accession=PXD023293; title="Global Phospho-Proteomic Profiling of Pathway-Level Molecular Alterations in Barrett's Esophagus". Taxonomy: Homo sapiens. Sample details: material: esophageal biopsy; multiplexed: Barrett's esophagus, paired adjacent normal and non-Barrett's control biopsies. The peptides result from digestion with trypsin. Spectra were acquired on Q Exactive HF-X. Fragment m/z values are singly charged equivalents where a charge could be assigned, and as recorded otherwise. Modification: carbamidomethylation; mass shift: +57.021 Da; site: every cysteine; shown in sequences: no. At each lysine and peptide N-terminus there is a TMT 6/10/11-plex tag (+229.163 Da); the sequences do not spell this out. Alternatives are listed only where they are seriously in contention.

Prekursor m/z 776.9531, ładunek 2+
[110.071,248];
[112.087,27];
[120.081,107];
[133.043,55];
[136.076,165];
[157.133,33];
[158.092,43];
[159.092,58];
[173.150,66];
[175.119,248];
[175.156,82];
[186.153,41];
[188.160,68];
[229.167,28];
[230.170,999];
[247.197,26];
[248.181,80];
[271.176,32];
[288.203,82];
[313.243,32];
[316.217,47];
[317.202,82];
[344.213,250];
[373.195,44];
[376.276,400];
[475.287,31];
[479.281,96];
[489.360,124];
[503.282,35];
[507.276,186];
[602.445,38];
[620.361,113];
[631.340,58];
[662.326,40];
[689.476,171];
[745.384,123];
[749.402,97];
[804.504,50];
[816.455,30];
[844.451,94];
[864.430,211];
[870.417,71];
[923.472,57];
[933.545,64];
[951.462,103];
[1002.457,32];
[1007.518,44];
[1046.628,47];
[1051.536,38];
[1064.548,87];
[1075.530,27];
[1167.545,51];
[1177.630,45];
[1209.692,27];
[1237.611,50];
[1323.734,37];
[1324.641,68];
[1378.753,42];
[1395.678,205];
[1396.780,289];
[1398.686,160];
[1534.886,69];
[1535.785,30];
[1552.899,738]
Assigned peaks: 136.076 = Y immonium, 230.170 = tag ion, 316.217 = a1, 344.213 = b1, 376.276 = y1, 479.281 = a2, 489.360 = y2, 507.276 = b2, 602.445 = y3, 620.361 = b3, 689.476 = y4, 749.402 = b4, 804.504 = y5, 864.430 = b5, 923.472 = a6, 933.545 = y6, 951.462 = b6, 1046.628 = y7, 1064.548 = b7, 1177.630 = b8, 1209.692 = y8, 1552.899 = parent
Sequence: NYLEDSLLK [99%]
Mass error: +0.2 ppm | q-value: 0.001 | Taxon: Homo sapiens | Neutral mass: 1551.892 Da